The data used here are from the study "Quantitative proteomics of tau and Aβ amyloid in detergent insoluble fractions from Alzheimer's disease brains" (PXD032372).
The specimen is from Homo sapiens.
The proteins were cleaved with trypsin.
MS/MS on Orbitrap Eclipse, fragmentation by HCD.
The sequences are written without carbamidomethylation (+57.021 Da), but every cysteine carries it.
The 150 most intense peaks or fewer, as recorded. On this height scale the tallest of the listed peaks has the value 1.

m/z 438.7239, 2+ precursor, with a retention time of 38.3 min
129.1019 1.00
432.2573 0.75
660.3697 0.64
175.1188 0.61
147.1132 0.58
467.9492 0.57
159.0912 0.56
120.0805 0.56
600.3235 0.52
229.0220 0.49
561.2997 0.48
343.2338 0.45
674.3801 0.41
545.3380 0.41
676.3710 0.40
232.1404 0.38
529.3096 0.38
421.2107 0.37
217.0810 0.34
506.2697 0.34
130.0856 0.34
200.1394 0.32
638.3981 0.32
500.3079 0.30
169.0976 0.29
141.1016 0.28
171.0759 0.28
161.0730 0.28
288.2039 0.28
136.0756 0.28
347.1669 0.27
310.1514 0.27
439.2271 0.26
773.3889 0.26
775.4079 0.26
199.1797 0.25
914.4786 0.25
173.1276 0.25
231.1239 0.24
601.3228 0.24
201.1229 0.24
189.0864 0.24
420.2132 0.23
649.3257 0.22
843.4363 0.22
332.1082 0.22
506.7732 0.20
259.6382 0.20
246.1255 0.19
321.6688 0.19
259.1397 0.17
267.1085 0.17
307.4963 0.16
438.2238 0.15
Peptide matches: {"TDDLGSLR": "confident"}
Chemical formula: C35H61N11O15
Monoisotopic mass: 875.4349 Da
Explained intensity: 20%
Bond coverage: 6 of 7
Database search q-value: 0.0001
From protein: Ras GTPase-activating protein 2 (RASA2, Q15283)
Residues: 303-310
Residues whose order the peaks leave open: G5-S6
Assigned peaks: 175.12 is y1+, 189.09 is a2+, 217.08 is b2+, 288.20 is y2+, 332.11 is b3+, 432.26 is y4+, 545.34 is y5+, 660.37 is y6+, 775.41 is y7+